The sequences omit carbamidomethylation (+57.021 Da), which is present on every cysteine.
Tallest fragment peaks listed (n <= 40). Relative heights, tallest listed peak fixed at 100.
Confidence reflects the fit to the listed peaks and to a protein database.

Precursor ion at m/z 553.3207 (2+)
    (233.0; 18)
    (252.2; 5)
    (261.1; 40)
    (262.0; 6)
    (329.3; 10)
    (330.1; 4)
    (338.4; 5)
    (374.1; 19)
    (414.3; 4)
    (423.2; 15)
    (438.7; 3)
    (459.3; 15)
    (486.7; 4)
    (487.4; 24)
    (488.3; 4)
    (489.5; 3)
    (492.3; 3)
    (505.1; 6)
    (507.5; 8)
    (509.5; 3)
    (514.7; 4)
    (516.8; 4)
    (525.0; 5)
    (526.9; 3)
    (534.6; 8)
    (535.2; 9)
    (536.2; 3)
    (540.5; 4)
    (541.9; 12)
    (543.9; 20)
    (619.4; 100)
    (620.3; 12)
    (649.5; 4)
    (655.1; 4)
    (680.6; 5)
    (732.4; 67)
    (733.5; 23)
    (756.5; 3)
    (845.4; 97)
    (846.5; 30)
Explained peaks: 233.0: a2 | 261.1: b2 | 374.1: b3 | 423.2: y7^2 | 459.3: a4 | 487.4: b4 | 488.3: b4 13C | 619.4: y5 | 620.3: y5 13C | 732.4: y6 | 733.5: y6 13C | 845.4: y7 | 846.5: y7 13C
First choice: FLILPDMLK[+15.9949], fairly confident
Molecular formula: C53H88N10O13S; Calculated mass: 1104.6253 Da; Error: +1.4 ppm; Share of listed intensity explained: 75%; From protein: Small nuclear ribonucleoprotein Sm D3 (SNRPD3, P62318); Protein positions: 70-78; Order not shown by the fragments: F1-L2, P5-K9

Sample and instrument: Species sampled: Homo sapiens. Conditions of this sample: strain: BT474; material: isolated integrin-associated adhesion complexes. Instrument | LTQ FT. MS2 resolution: low (0.5 m/z tolerance).